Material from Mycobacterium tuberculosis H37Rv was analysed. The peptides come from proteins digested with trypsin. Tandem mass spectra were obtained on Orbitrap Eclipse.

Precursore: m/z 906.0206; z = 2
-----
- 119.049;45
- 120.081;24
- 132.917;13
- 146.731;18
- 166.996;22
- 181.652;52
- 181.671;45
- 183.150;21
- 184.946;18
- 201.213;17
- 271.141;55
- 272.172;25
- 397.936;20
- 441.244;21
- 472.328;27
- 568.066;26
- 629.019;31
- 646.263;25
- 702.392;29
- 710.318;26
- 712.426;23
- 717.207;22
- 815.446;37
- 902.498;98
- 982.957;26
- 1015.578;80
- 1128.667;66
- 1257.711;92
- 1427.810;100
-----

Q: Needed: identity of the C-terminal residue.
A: Arginine (R)

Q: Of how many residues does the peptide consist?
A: 17 residues long.

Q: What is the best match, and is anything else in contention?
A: AAQLGIELLSLDDLLAR
How sure: 99%

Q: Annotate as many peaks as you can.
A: 472.328 is y(4) | 702.392 is y(6) | 902.498 is y(8) | 1015.578 is y(9) | 1128.667 is y(10) | 1257.711 is y(11) | 1427.810 is y(13) | 271.141 is b(3) | 441.244 is b(5)

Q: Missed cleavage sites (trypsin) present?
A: No missed sites.

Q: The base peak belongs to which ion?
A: m/z 1427.810, ion y(13), the last 13 residues (GIELLSLDDLLAR), charge 1+.

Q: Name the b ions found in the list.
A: b3 and b5.